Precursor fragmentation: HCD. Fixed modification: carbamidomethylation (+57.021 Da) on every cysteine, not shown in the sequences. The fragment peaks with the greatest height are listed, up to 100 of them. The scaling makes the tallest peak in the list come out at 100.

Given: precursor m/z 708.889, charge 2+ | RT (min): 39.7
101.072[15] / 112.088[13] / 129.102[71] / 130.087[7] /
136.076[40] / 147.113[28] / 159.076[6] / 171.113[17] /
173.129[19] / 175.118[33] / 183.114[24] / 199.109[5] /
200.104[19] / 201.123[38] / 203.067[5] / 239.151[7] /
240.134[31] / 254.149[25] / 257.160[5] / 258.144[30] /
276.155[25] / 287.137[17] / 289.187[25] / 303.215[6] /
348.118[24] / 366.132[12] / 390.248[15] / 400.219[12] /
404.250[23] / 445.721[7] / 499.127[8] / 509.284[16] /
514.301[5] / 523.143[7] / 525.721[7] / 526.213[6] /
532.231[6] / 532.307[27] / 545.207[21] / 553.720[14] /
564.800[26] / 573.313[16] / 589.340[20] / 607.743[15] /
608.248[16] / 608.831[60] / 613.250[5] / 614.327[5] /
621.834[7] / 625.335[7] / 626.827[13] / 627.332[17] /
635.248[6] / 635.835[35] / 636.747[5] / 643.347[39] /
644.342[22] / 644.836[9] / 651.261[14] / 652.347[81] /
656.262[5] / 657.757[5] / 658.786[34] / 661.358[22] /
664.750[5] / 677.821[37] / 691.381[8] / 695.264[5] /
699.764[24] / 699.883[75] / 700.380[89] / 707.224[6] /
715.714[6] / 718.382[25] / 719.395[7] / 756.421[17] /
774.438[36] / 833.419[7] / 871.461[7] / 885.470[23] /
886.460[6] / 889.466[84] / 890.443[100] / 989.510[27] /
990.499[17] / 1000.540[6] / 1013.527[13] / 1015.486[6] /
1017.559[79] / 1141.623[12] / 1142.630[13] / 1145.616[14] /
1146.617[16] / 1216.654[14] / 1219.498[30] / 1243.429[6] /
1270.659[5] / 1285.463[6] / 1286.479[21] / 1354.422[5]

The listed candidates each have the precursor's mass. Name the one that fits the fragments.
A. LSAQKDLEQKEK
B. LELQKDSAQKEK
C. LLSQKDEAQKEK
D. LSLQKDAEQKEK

Best fit: A

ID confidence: 0.99
Peak identities:
101.072: imm(Q)
129.102: y1-H2O
130.087: y1-NH3
147.113: y1
159.076: internal SA
173.129: a2
183.114: b2-H2O
200.104: internal AQ
201.123: b2
254.149: b3-H2O
257.160: internal QK
258.144: y2-H2O
276.155: y2
287.137: internal SAQ
400.219: b4
404.250: y3
509.284: y8^2
514.301: y4-H2O
532.307: y4
564.800: y9-NH3^2
573.313: y9^2
608.831: y10^2
625.335: b6-H2O
626.827: b11-H2O^2
627.332: b11-H2O^2 iso1
635.835: b11^2
643.347: b6
652.347: y11^2
661.358: y5
699.883: precursor-H2O^2
700.380: precursor-NH3^2
756.421: b7
774.438: y6
871.461: y7-H2O
885.470: b8
889.466: y7
1000.540: y8-NH3
1013.527: b9
1017.559: y8
1141.623: b10
1142.630: b10 iso1
1145.616: y9
1146.617: y9 iso1
1216.654: y10
1270.659: b11